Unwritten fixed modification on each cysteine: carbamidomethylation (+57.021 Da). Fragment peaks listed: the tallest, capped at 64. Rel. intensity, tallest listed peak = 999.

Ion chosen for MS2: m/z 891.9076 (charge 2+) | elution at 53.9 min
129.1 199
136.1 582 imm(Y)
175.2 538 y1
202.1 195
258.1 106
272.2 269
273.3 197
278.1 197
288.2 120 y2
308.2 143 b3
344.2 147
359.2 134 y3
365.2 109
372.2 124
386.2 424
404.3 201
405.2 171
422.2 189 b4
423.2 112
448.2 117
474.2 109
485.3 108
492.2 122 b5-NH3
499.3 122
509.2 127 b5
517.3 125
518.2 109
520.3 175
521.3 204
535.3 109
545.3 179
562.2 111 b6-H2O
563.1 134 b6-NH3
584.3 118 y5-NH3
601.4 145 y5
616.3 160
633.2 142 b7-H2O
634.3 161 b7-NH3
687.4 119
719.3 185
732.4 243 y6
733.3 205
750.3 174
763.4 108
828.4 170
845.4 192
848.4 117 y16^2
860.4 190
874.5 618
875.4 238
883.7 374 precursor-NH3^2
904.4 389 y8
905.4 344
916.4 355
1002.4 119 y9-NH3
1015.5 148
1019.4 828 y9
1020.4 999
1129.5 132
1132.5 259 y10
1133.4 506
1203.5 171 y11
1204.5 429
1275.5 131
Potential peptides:
- SGYNSAALN[Deamidated]GDMNQALR, highly likely, 90%
Chemical formula: C72H115N23O28S
Theoretical neutral mass: 1781.8003 Da
Mass error: +0.2 ppm
Backbone bonds with an ion: 13 of 16
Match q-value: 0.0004
Neutral mass: 1781.801 Da
Order not shown by the fragments: G2-Y3, G10-D11, N13-Q14

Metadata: The proteins were cleaved with trypsin. Instrument = Orbitrap Fusion Lumos. Low-resolution MS/MS; allow 0.5 m/z on fragment masses.